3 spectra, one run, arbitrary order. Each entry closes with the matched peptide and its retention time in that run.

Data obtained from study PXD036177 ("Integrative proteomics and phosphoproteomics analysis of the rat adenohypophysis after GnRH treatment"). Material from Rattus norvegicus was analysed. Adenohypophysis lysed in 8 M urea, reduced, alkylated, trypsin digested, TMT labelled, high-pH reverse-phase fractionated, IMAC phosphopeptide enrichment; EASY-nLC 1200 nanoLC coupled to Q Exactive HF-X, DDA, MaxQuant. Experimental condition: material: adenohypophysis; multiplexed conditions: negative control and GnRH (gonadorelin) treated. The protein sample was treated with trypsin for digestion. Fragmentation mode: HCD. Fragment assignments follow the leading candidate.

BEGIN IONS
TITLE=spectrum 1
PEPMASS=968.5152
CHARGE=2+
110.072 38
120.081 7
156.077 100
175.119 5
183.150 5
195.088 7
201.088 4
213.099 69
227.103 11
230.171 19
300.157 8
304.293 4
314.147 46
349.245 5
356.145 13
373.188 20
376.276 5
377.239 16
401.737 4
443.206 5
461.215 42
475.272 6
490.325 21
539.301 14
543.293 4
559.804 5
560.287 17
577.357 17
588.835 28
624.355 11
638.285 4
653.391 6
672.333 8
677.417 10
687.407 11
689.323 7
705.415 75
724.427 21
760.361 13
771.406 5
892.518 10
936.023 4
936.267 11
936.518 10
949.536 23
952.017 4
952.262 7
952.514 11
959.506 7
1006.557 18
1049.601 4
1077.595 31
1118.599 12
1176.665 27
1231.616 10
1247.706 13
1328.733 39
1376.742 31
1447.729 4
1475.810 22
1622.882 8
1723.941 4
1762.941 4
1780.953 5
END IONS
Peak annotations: {"110.072": "immonium H", "120.081": "immonium F", "156.077": "y1", "195.088": "y2-18", "201.088": "AE internal", "213.099": "y2", "230.171": "intact tag", "300.157": "VAE internal", "314.147": "y3", "349.245": "a1", "373.188": "QPF internal", "377.239": "b1", "443.206": "y4-18", "461.215": "y4", "490.325": "b2", "543.293": "PFQVA internal", "560.287": "y5", "577.357": "b3", "672.333": "PFQVAE internal", "677.417": "a4", "687.407": "b4-18", "689.323": "y6", "705.415": "b4", "760.361": "y7", "949.536": "b6", "959.506": "precursor-18^2", "1049.601": "a7", "1077.595": "b7", "1176.665": "b8", "1231.616": "y11", "1247.706": "b9", "1376.742": "b10", "1475.810": "b11", "1622.882": "b12", "1723.941": "b13", "1762.941": "b14-18", "1780.953": "b14"}
Peptide: (tmt)-FLSQPFQVAEVFTGH - 0.99
RT: 54.1 min

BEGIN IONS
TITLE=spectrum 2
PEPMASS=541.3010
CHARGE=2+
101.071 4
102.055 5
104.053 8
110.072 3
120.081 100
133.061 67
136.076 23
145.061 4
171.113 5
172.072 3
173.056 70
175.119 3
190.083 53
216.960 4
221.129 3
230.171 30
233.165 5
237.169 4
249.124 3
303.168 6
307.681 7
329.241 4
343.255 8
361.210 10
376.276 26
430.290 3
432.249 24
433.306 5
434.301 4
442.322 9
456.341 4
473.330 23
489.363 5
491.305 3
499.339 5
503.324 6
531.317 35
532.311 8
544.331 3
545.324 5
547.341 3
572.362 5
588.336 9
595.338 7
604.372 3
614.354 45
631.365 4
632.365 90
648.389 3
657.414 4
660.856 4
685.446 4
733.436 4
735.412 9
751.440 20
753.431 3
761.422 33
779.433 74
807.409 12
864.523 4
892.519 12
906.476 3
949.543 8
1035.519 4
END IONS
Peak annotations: {"104.053": "immonium M", "120.081": "immonium F", "133.061": "y1", "171.113": "AV internal", "172.072": "y2-18", "173.056": "y2-17", "190.083": "y2", "221.129": "TF-28 internal", "230.171": "intact tag", "249.124": "TF internal", "303.168": "y3", "361.210": "b1", "432.249": "b2", "503.324": "a3", "531.317": "b3", "604.372": "a4", "614.354": "b4-18", "632.365": "b4", "751.440": "a5", "761.422": "b5-18", "779.433": "b5", "864.523": "a6", "892.519": "b6", "949.543": "b7"}
Peptide: (tmt)-MAVTFIGN - 0.99
RT: 47.1 min

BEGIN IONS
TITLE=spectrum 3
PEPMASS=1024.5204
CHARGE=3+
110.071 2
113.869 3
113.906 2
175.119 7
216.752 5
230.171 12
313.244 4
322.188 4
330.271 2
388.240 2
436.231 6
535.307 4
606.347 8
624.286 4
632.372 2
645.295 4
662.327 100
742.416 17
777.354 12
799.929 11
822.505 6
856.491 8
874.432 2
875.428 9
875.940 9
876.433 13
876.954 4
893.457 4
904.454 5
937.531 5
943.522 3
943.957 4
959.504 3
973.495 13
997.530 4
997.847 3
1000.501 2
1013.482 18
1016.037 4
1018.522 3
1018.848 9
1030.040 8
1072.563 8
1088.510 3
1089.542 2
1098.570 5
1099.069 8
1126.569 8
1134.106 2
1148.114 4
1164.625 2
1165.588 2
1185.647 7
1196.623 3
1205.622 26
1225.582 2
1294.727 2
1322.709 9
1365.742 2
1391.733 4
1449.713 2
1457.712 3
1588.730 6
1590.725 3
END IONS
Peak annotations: {"110.071": "immonium H", "175.119": "y1", "230.171": "intact tag", "322.188": "y2", "388.240": "b2", "436.231": "y3", "535.307": "b3", "606.347": "b4", "624.286": "C(triox)DK(tmt) internal", "645.295": "y5-17", "662.327": "y5", "742.416": "y10^2", "777.354": "y6", "799.929": "y11^2", "856.491": "b6", "875.428": "y12^2", "943.522": "b7", "943.957": "y13^2", "973.495": "b13^2", "1000.501": "y14^2", "1013.482": "y8", "1018.522": "precursor-18^3", "1018.848": "precursor-17^3", "1030.040": "b14^2", "1072.563": "b8", "1098.570": "b15^2", "1099.069": "b15^2+i", "1126.569": "y9", "1148.114": "b16^2", "1185.647": "b9", "1196.623": "b17-18^2", "1205.622": "b17^2", "1322.709": "b10", "1588.730": "b12"}
Peptide: (tmt)-GTFAHLSELHC(triox)DK(tmt)LHVDPENFR - 0.90
RT: 40.7 min